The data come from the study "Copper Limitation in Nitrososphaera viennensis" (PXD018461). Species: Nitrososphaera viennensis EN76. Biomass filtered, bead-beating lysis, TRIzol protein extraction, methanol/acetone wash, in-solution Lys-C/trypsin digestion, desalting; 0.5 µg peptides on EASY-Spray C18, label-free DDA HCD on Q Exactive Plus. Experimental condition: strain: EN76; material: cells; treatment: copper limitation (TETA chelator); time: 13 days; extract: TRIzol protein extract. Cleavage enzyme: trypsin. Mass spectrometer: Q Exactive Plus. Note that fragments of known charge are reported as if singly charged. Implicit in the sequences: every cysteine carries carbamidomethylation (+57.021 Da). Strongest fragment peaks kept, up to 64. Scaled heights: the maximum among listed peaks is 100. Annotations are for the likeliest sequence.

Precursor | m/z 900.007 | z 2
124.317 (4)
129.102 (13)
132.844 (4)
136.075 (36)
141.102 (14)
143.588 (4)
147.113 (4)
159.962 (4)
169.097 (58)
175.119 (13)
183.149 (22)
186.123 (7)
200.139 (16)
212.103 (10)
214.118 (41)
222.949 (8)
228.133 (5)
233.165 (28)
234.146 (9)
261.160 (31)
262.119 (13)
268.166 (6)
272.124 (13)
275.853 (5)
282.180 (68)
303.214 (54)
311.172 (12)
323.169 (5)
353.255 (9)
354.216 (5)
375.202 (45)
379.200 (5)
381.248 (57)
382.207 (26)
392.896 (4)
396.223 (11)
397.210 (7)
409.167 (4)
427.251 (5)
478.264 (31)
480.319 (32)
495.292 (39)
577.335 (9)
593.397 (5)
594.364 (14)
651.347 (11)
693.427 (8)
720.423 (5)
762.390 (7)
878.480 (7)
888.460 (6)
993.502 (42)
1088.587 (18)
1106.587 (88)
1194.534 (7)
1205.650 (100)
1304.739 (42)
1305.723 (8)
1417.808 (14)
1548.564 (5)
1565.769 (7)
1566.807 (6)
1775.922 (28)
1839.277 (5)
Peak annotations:
m/z 129.102: y1-H2O
m/z 141.102: internal PA-CO
m/z 147.113: y1
m/z 169.097: internal PA
m/z 186.123: a2
m/z 200.139: internal VQ-CO
m/z 212.103: internal NP
m/z 214.118: b2
m/z 228.133: internal VQ
m/z 234.146: y2
m/z 282.180: internal PAL
m/z 311.172: b3
m/z 354.216: a4
m/z 381.248: internal PALV
m/z 382.207: b4
m/z 396.223: internal NPAL
m/z 478.264: b5-NH3
m/z 480.319: internal PALVV
m/z 495.292: b5
m/z 577.335: b6-NH3
m/z 594.364: b6
m/z 651.347: y6
m/z 693.427: b7
m/z 762.390: y7-NH3
m/z 878.480: y8
m/z 993.502: y9
m/z 1088.587: y10-H2O
m/z 1106.587: y10
m/z 1205.650: y11
m/z 1304.739: y12
m/z 1417.808: y13
First choice: VNPALVVIDVQNGFVSK
Confidence: high
PTMs: none
Theoretical neutral mass: 1797.9989 Da
Intensity explained: 66%
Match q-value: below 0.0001
Protein match: Isochorismatase hydrolase (NVIE_026260, A0A060HP64)
Residues: 9-25
Taxon: Nitrososphaera viennensis
Measured neutral mass: 1797.999 Da
Order taken from the database: V1-N2, V10-Q11, N12-V15